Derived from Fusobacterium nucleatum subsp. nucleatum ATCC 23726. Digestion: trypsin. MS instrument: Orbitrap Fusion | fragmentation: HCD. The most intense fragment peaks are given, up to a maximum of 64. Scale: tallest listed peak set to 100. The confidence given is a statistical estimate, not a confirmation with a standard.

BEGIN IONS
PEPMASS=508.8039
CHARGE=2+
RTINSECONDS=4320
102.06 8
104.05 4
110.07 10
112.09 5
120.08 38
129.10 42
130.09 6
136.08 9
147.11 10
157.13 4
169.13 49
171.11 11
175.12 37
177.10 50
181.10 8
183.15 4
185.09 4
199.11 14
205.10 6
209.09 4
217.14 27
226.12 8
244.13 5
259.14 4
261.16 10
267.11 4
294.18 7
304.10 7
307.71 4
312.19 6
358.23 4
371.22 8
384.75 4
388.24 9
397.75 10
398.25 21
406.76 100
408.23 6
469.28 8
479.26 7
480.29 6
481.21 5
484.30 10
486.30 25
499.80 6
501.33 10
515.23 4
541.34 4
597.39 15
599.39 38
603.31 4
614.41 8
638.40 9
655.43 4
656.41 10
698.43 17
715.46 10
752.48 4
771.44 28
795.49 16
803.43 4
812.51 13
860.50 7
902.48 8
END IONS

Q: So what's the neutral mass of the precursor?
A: Computed: 1015.593 Da. Method: (m/z − 1.00728) × 2.

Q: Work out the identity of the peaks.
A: 175.12 -> y1, 388.24 -> y3, 501.33 -> y4, 614.41 -> y5, 307.71 -> y5^2+, 715.46 -> y6, 358.23 -> y6^2+, 812.51 -> y7, 406.76 -> y7^2+, 480.29 -> y8^2+, 205.10 -> b2, 371.22 -> y3-NH3, 484.30 -> y4-NH3, 597.39 -> y5-NH3, 698.43 -> y6-NH3, 795.49 -> y7-NH3, 397.75 -> y7-H2O^2+, 398.25 -> y7-NH3^2+, 177.10 -> a2, 499.80 -> p-H2O^2+, 171.11 -> internal LG, 181.10 -> internal PT-H2O, 199.11 -> internal PT, 294.18 -> internal PTL-H2O, 312.19 -> internal PTL, 638.40 -> internal PTLLGR, 112.09 -> immonium R-NH3, 120.08 -> immonium F

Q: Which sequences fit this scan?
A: GFPTLLGRR
Assignment confidence: near certain, 99%
Probably co-isolated: LMGDIPITR [z=2] - 486.30 -> y4, 599.39 -> y5, 771.44 -> y7, 902.48 -> y8